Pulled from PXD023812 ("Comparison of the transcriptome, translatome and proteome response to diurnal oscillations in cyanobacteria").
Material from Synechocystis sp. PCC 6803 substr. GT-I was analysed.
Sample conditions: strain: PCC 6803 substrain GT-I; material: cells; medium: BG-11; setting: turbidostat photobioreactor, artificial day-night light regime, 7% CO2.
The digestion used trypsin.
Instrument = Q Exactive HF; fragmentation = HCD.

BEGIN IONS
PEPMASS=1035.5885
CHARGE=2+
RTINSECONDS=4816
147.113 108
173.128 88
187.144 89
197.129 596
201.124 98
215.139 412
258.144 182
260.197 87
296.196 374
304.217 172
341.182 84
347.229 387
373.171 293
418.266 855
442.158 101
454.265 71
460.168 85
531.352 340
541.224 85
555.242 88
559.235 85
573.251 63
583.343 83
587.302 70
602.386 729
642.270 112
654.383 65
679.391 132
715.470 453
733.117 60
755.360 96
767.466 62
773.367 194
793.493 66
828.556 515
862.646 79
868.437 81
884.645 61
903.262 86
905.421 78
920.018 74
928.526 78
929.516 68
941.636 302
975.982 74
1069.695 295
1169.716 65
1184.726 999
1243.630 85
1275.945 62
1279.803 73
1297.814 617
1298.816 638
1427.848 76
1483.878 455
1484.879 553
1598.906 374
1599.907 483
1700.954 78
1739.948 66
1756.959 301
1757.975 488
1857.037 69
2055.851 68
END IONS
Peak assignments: y1 at 147.113, y2 at 260.197, y3 at 347.229, y4 at 418.266, y5 at 531.352, y6 at 602.386, y7 at 715.470, y8 at 828.556, y9 at 941.636, y10 at 1069.695, y11 at 1184.726, y12 at 1297.814, y14 at 1483.878, y15 at 1598.906, y17 at 1756.959, y18²⁺ at 928.526, b2 at 215.139, b6 at 587.302, b8 at 773.367, y12-H2O at 1279.803, y17-NH3 at 1739.948, y18-NH3²⁺ at 920.018, b2-H2O at 197.129, b3-H2O at 296.196, b5-H2O at 454.265, b8-H2O at 755.360, b9-H2O at 868.437, a2 at 187.144, int(TV-CO) at 173.128, int(TV) at 201.124, int(TVG) at 258.144, int(VGTD) at 373.171, y12 iso1 at 1298.816, y14 iso1 at 1484.879, y15 iso1 at 1599.907, y17 iso1 at 1757.975
Peptide call: ITVGTDGEIDQLLLAIASLK (confident)
PTMs: none
Elemental formula: C92H160N22O31
Monoisotopic mass: 2069.1620 Da
Share of listed intensity explained: 84%
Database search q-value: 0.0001
Taxon: Synechocystis sp.